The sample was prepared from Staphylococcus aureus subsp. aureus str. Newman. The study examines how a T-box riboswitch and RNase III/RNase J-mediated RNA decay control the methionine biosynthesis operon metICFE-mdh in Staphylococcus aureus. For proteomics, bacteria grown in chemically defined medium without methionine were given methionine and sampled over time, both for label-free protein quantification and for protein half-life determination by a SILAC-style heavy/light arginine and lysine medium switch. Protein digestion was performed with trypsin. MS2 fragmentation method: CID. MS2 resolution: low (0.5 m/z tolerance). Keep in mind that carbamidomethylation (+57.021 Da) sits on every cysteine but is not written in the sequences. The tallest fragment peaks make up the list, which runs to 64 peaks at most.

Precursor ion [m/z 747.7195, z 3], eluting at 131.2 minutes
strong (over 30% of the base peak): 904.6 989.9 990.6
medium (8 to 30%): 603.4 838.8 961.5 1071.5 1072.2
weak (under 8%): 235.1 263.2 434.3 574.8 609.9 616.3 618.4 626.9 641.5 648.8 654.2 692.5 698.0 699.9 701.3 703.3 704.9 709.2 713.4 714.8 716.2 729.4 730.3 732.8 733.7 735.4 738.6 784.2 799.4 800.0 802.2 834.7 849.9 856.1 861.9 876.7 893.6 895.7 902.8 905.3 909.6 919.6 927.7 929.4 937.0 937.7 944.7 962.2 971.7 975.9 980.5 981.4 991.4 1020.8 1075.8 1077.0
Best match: VYGNPILTMVEGEVK[+8.0142]FEGDK[+8.0142] (99%)
Elemental formula: C88[13C]12H157N19[15N]4O32S
Calculated monoisotopic mass: 2240.1370 Da
Error: -0.1 ppm
Intensity explained: 51%
Bonds covered: 5 of 19
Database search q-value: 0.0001
Residues whose order the peaks leave open: Y2-G3, P5-E13, V14-K15, F16-K20
Fragment annotation: y5 603.4; y7 838.8; y16^2+ 904.6; y17^2+ 961.5; b9 or y18^2+ 989.9; y19^2+ 1071.5